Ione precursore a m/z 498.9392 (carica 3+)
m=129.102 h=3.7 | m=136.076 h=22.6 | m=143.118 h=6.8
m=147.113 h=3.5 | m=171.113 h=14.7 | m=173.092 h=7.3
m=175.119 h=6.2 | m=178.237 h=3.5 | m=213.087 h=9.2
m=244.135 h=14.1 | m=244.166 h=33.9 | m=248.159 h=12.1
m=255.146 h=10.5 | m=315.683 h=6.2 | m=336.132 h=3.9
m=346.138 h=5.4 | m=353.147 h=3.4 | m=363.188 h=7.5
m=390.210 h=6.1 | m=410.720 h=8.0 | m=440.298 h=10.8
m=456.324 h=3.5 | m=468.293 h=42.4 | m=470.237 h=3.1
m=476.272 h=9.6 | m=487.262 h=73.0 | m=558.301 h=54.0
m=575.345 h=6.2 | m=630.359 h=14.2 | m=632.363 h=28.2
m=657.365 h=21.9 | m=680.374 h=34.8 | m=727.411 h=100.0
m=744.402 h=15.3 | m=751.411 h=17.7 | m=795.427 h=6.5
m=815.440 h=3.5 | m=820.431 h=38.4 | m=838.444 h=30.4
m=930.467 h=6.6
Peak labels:
y4: 487.262
y5: 558.301
b4: 468.293
b8-H2O: 820.431
b6: 680.374
b8: 838.444
y6: 657.365
b7: 751.411
y7: 744.402
int(VA): 171.113
y4^2+: 244.135
a4: 440.298
int(PD): 213.087
b8-H2O^2+: 410.720
int(VA-CO): 143.118
y9: 930.467
y1: 175.119
y3: 390.210
y8: 815.440
y4-NH3: 470.237
Sequence: RTPLPDASVAPQSR
Reliability: high, 99%
Other possibilities: none close
Elemental formula: C63H107N21O21
Monoisotopic mass: 1493.7950 Da
Intensity explained: 59%
Backbone bonds with an ion: 9 of 13
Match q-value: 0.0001
Protein: Chromodomain-helicase-DNA-binding protein 7 (LOC113501251, A0A7E5WBN9)
Position in protein: 2933-2946
Protein's organism: Trichoplusia ni
Neutral mass: 1493.796 Da
Stretches of unproven order: R1-L4, Q12-S13

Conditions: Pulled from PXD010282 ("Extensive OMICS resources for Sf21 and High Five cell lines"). Organisms in this study: Spodoptera frugiperda and Trichoplusia ni. Sample details: strain: High Five; material: cells; extract: tryptic peptides, high pH reversed-phase prefractionated; method: MaxQuant Andromeda peak list, HCD FTMS. Digestion protease: trypsin. Processing: isotope clusters collapsed and converted to charge 1; other peaks left as measured.